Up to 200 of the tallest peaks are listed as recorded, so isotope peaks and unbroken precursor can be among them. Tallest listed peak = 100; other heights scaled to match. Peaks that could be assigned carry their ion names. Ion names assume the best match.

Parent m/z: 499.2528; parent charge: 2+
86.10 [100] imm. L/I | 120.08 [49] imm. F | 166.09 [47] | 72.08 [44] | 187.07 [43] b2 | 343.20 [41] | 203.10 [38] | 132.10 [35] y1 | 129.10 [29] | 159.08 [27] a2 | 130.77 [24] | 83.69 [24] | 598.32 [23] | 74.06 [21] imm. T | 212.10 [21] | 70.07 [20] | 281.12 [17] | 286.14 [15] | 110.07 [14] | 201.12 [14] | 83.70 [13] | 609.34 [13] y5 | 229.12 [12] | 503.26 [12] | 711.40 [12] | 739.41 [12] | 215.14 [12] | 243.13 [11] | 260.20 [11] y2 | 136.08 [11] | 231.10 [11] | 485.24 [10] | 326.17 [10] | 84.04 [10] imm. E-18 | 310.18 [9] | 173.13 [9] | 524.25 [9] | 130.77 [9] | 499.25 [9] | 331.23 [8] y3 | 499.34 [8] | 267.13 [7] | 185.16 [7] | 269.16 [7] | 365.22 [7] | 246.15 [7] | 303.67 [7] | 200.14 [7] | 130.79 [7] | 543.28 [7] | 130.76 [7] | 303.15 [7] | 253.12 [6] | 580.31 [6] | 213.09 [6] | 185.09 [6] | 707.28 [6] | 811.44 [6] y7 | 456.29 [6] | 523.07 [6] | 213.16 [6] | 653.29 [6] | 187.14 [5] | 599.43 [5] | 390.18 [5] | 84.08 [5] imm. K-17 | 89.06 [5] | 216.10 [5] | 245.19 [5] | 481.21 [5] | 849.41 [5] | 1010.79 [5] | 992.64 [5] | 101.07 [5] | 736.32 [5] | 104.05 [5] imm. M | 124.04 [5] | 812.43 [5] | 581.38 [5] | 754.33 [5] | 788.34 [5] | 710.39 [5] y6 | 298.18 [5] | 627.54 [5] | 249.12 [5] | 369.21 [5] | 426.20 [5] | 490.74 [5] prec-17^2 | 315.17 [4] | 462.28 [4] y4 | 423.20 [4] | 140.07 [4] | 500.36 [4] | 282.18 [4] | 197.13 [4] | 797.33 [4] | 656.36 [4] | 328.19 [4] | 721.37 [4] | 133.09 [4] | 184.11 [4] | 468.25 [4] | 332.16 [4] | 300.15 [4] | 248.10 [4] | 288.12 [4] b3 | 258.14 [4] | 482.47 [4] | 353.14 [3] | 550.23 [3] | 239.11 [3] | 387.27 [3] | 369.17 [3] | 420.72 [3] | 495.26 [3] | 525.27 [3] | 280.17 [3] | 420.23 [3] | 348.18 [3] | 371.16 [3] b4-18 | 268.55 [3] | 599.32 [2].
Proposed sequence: GETTFMAKL
Est. probability: 0.99
Mods: none; Calculated mass: 996.4950 Da; Precursor mass error: -4.0 ppm; Share of listed intensity explained: 28%; Bond coverage: 7 of 8; From protein: Wings apart-like protein homolog (WAPL, Q7Z5K2); Position in protein: 36-44; Order not fixed by the main ion series: G1-E2

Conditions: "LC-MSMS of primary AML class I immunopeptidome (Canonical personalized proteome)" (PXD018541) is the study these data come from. The sample was obtained from Homo sapiens. About 98 million thawed leukemic blasts were snap-frozen. MHC class I peptides were immunopurified and analysed by label-free LC-MS/MS on a Q Exactive HF, mostly in two technical replicates per sample. Recorded for this sample: material: xenograft tumor from NSG mouse; clinical group: acute myeloid leukemia; extract: MHC class I peptides. Digestion enzyme: none used. The spectra were recorded on Q Exactive HF.